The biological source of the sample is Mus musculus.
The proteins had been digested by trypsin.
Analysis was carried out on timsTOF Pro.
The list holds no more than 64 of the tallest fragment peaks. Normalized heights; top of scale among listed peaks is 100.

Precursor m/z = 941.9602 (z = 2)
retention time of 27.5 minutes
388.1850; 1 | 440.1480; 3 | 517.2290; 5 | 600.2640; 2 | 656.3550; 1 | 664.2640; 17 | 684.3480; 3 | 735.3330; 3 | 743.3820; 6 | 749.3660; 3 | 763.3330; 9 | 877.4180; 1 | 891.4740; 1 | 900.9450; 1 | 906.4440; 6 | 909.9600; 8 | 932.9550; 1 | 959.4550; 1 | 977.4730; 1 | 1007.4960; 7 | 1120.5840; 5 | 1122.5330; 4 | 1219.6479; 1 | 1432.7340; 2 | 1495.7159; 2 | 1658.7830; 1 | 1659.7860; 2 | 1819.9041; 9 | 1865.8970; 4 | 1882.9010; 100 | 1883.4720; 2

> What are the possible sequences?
{"[Gln->pyro-Glu]-QLYEM[Oxidation]VLTYSFHQPK": "99%"}

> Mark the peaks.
[(1882.9010, "precursor"), (664.2640, "b5"), (763.3330, "b6"), (909.9600, "precursor-CH4SO++"), (1007.4960, "y8"), (743.3820, "y6"), (906.4440, "y7"), (1120.5840, "y9"), (517.2290, "b4"), (1122.5330, "b9-H2O"), (440.1480, "internal-YEM[Oxidation]"), (735.3330, "a6"), (1659.7860, "y13 isotope"), (600.2640, "b5-CH4SO"), (1495.7159, "y12"), (656.3550, "y5"), (1219.6479, "y10"), (932.9550, "precursor-H2O++"), (959.4550, "b8-H2O"), (977.4730, "b8"), (388.1850, "b3"), (1658.7830, "y13")]

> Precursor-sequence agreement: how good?
We calculate m/z 941.9558, so the error is +4.6 ppm.

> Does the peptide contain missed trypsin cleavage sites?
The peptide contains none.

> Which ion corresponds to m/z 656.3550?
Peak m/z 656.3550 -> y5: the last 5 residues (FHQPK), charge 1+.

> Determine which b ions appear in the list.
b3, b4, b5, b6 and b8.